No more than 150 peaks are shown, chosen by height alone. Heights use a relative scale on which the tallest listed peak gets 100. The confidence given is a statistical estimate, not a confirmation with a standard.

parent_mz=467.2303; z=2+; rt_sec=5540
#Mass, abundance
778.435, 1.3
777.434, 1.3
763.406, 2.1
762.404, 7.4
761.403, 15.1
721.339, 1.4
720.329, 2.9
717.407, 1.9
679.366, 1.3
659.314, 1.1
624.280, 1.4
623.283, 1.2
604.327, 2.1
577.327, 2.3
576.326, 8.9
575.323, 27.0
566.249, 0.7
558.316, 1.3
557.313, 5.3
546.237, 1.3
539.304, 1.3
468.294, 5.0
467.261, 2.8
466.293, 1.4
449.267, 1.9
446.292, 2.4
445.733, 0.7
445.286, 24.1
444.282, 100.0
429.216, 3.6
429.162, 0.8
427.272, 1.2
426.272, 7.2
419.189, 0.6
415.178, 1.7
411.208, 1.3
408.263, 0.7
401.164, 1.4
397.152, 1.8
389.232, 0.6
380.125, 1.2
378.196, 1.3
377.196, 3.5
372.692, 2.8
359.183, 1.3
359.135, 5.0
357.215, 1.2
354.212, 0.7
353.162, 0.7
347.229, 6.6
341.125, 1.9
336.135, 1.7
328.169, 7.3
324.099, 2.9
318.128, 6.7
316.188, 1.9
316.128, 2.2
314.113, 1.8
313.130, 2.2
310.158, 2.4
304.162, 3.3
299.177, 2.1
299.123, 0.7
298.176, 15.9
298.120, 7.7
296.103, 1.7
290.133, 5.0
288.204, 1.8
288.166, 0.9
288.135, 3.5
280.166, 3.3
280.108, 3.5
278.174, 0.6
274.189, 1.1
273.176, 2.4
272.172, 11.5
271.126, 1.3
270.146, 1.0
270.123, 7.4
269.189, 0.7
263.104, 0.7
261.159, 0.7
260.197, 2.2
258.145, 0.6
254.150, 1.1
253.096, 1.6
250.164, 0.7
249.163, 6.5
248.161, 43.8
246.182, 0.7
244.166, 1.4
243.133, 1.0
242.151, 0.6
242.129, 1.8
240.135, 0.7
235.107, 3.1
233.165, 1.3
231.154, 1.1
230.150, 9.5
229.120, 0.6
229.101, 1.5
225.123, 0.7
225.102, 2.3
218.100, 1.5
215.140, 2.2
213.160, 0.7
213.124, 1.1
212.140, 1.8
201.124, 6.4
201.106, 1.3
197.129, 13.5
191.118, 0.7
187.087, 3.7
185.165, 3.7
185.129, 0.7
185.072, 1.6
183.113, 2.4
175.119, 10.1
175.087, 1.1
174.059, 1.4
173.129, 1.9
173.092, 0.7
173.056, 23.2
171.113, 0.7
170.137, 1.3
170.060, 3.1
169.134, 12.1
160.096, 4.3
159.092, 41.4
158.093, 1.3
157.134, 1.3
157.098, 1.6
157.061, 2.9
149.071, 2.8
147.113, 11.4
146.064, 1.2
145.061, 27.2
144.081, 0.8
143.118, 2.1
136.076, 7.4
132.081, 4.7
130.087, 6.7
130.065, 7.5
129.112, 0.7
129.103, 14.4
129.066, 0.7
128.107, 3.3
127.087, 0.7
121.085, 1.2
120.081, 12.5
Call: [Carbamyl]-EWMPVTK
Probability: 99%
Mods: carbamylation on the N-terminus
Elemental formula: C42H64N10O12S
Theoretical neutral mass: 932.4426 Da
Precursor mass error: +3.7 ppm
Explained intensity: 70%
Bonds covered: 6 of 6
Protein: Small ribosomal subunit protein uS5 (RPS2, P15880)
Residues: 59-65
Organism: Homo sapiens
Precursor neutral mass: 932.446 Da
Matched peaks:
  147.113 y1
  248.161 y2
  347.229 y3
  444.282 y4
  575.323 y5
  288.166 y5^2+
  761.403 y6
  173.056 b1
  359.135 b2
  129.103 y1-H2O
  130.087 y1-NH3
  230.150 y2-H2O
  426.272 y4-H2O
  557.313 y5-H2O
  372.692 y6-NH3^2+
  341.125 b2-H2O
  145.061 a1
  169.134 internal PV-CO
  173.129 internal VT-CO
  183.113 internal VT-H2O
  197.129 internal PV
  201.106 internal MP-CO
  201.124 internal VT
  229.101 internal MP
  280.166 internal PVT-H2O
  290.133 internal WM-CO
  298.176 internal PVT
  318.128 internal WM
  328.169 internal MPV
  415.178 internal WMP
  429.216 internal MPVT
  159.092 immonium W
  146.064 a1 13C
  160.096 immonium W 13C
  170.137 internal PV-CO 13C
  174.059 b1 13C
  231.154 y2-H2O 13C
  249.163 y2 13C
  250.164 y2 13C2
  299.177 internal PVT 13C
  427.272 y4-H2O 13C
  445.286 y4 13C
  446.292 y4 13C2
  558.316 y5-H2O 13C
  576.326 y5 13C
  577.327 y5 13C2
  762.404 y6 13C
  763.406 y6 13C2

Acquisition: Species of origin: Homo sapiens. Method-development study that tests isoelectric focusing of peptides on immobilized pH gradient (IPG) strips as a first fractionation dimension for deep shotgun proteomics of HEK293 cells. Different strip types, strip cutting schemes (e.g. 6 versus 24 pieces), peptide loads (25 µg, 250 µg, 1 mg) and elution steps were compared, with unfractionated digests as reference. The sample was digested using trypsin. The technique used to fragment the peptides was HCD.